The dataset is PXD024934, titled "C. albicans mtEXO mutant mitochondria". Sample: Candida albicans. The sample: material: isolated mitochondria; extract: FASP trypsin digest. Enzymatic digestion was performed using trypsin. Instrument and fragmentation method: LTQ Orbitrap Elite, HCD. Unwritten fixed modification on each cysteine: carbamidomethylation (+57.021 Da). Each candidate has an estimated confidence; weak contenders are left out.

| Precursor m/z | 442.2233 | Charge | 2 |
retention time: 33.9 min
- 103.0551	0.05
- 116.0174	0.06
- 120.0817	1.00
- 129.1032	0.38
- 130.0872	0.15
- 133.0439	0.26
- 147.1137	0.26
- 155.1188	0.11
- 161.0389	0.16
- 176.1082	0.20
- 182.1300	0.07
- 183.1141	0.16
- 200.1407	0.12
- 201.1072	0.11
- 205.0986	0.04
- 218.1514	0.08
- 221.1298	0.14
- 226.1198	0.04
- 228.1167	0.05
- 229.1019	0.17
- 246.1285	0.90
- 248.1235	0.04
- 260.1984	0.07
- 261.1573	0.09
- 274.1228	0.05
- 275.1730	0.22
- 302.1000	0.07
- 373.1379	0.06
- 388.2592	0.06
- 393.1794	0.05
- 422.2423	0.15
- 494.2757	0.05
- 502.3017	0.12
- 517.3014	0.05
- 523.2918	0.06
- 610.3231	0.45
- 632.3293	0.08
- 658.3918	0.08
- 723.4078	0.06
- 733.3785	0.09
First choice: CISTFGAK
Confidence in the match: secure
Elemental formula: C38H62N10O12S; Calculated monoisotopic mass: 882.4269 Da; Share of listed intensity explained: 66%; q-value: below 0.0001; Protein's organism: Candida albicans
Identified fragments: 147.11 (y1); 218.15 (y2); 275.17 (y3); 422.24 (y4); 523.29 (y5); 610.32 (y6); 723.41 (y7); 274.12 (b2); 129.10 (y1-H2O); 130.09 (y1-NH3); 200.14 (y2-H2O); 133.04 (a1); 246.13 (a2); 205.10 (internal FG); 393.18 (internal STFG); 120.08 (immonium F)